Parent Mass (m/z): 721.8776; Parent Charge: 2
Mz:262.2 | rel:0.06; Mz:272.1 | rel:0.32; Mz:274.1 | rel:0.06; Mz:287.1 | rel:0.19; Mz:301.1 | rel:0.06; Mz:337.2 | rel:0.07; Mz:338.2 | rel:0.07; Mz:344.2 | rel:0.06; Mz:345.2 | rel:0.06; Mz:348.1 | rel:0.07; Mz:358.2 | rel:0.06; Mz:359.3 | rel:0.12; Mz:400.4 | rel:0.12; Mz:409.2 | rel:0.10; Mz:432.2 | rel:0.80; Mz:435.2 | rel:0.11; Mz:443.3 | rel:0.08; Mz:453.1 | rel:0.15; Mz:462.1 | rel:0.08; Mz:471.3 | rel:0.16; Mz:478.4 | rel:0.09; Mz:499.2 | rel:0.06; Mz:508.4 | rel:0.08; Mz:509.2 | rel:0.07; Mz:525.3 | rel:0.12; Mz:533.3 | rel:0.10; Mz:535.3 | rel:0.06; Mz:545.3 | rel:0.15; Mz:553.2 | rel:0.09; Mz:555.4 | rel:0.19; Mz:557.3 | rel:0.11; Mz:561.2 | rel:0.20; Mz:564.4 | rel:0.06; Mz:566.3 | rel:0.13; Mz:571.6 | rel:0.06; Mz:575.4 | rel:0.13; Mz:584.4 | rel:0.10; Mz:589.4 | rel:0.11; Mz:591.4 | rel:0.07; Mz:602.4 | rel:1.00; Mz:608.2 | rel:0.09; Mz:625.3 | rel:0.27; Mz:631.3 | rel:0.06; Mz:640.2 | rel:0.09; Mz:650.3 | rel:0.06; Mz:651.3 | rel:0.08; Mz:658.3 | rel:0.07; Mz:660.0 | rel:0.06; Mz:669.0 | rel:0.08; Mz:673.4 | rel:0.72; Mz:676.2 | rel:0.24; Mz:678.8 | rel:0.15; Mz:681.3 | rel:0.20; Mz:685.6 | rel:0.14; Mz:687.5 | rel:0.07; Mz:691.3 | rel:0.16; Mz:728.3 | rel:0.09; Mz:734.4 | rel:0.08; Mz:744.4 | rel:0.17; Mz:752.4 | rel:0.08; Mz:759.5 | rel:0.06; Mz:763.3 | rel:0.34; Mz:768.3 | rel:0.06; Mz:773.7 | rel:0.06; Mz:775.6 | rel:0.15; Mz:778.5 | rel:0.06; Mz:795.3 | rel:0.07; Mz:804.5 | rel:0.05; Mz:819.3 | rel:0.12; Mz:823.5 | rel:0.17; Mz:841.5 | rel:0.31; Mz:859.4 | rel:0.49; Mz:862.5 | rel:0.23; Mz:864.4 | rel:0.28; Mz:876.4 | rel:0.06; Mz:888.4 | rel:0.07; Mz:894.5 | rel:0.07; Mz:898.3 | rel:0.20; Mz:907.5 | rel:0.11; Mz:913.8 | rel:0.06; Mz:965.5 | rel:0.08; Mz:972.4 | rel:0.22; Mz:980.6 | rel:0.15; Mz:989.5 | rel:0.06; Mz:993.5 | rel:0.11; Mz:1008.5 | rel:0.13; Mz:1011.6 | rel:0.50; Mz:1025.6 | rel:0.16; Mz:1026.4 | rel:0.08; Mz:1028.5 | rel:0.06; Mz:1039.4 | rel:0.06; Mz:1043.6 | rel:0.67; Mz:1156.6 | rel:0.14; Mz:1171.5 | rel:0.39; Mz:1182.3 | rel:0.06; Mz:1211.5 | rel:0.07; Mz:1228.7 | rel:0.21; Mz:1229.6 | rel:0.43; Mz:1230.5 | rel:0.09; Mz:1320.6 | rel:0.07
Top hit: SQAIALDAAGLC(+57.02)PR
Confidence: 99%
Modified residues: carbamidomethylation on C12
Formula: C60H103N19O20S
Theoretical neutral mass: 1441.7347 Da
Mass error: +4.1 ppm
Bond coverage: 10 of 13
Measured neutral mass: 1441.741 Da
Order not fixed by the main ion series: S1-A3, P13-R14
Fragment ions: 272.1 (y2), 287.1 (b3), 400.4 (b4), 432.2 (y3), 443.3 (a5), 471.3 (b5), 545.3 (y4), 566.3 (b6-18), 584.4 (b6), 602.4 (y5), 673.4 (y6), 681.3 (b7-18), 744.4 (y7), 752.4 (b8-18), 823.5 (b9-18), 841.5 (b9), 859.4 (y8), 898.3 (b10), 972.4 (y9), 993.5 (b11-18), 1011.6 (b11), 1025.6 (y10-18), 1026.4 (y10-18 M+1), 1043.6 (y10), 1156.6 (y11), 1171.5 (b12)

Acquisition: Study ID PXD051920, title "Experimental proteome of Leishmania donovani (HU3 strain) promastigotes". Species: Leishmania donovani. The sample: strain: HU3; material: promastigote cells; time: mid-logarithmic growth phase; medium: RPMI with 10% fetal bovine serum and hemin. The digest was prepared with trypsin. Instrument = LTQ Orbitrap Velos. Fragment masses are of low resolution, good to about 0.5 m/z.